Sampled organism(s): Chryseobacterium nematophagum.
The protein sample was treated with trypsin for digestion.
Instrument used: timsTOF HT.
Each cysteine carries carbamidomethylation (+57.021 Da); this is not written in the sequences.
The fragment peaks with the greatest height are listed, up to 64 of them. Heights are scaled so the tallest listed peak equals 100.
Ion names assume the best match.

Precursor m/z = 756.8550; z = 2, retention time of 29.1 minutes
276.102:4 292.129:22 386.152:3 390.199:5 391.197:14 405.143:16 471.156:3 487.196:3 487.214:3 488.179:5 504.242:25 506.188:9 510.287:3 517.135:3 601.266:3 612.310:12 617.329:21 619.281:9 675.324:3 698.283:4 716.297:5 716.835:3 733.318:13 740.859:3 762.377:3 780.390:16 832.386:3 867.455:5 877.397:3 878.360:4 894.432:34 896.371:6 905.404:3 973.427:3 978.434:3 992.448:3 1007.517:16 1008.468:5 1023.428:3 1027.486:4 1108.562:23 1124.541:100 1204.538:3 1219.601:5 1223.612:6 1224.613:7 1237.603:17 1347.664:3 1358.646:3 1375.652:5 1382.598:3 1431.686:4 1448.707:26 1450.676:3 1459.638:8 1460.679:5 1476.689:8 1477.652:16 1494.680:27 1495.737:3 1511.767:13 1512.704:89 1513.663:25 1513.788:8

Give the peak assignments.
y3 at 390.20 | y4 at 504.24 | y5 at 617.33 | y6 at 780.39 | y7 at 894.43 | y8 at 1007.52 | y9 at 1108.56 | y10 at 1237.60 | b2 at 276.10 | b3 at 405.14 | b4 at 506.19 | b5 at 619.28 | b6 at 733.32 | b7 at 896.37 | y4-NH3 at 487.21 | y6-H2O at 762.38 | y7-NH3 at 877.40 | y10-H2O at 1219.60 | y11-H2O at 1347.66 | b4-H2O at 488.18 | b5-H2O at 601.27 | b6-NH3 at 716.30 | b7-CH4SO at 832.39 | b7-H2O at 878.36 | b8-NH3 at 992.45 | parent at 1512.70 | internal LNY at 391.20

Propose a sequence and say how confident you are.
M(ox)QETLNYINENK (0.99)

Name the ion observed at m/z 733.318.
The ion b6 gives the peak at m/z 733.318; it corresponds to the first 6 residues (MQETLN), charge 1+.

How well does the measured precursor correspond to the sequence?
From the calculated m/z, 756.8536, an error of +1.9 ppm follows.

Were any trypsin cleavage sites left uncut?
None.

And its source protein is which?
Dipeptidase (D1632_11860, A0A3M7L6U5), residues 1 to 12 (shared; other genes: 1).